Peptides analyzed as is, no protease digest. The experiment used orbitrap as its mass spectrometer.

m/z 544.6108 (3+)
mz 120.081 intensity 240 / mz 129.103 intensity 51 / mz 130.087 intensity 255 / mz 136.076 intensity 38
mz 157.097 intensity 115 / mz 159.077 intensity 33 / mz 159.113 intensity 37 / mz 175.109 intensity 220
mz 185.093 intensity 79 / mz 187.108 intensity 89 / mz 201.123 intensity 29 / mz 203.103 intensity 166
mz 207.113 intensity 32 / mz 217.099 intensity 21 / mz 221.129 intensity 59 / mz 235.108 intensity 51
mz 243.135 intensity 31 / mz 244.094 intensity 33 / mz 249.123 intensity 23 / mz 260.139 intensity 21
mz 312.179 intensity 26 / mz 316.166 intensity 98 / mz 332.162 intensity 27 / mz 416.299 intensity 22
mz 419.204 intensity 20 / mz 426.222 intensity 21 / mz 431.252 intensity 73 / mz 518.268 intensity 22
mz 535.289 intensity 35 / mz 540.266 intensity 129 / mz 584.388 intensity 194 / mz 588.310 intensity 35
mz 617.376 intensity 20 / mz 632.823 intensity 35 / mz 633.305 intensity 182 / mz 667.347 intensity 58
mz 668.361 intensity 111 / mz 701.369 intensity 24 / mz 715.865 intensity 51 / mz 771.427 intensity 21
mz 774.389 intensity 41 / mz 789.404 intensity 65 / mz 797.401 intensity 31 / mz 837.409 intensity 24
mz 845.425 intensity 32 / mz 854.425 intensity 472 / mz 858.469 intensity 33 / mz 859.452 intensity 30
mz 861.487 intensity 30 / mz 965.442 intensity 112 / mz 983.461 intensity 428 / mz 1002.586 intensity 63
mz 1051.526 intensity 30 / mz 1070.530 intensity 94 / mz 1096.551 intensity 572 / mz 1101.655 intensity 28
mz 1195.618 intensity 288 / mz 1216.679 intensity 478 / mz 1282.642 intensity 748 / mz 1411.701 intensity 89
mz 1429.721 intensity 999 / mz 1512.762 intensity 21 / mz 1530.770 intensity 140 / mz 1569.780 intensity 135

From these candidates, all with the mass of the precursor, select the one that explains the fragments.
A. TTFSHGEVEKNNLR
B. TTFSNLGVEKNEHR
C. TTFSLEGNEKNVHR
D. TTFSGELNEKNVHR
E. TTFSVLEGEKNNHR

Which one? E, TTFSVLEGEKNNHR. Tally of matched b and y ions: 5 for A, 6 for B, 6 for C, 6 for D and 13 for E.

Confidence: very strong
What each peak is: imm F at 120.081, int SV-CO at 159.113, a2 at 175.109, b2-H2O at 185.093, int SV at 187.108, b2 at 203.103, int FS-CO at 207.113, int FS-H2O at 217.099, int TF-CO at 221.129, int FS at 235.108, int LE at 243.135, int TF at 249.123, y2 at 312.179, b3-H2O at 332.162, y7-NH3++ at 419.204, y3 at 426.222, y4 at 540.266, y11-H2O++ at 632.823, y5 at 668.361, y6 at 797.401, y7 at 854.425, y8 at 983.461, y9 at 1096.551, y10 at 1195.618, y11 at 1282.642, y12-H2O at 1411.701, y12 at 1429.721, y13-H2O at 1512.762, y13 at 1530.770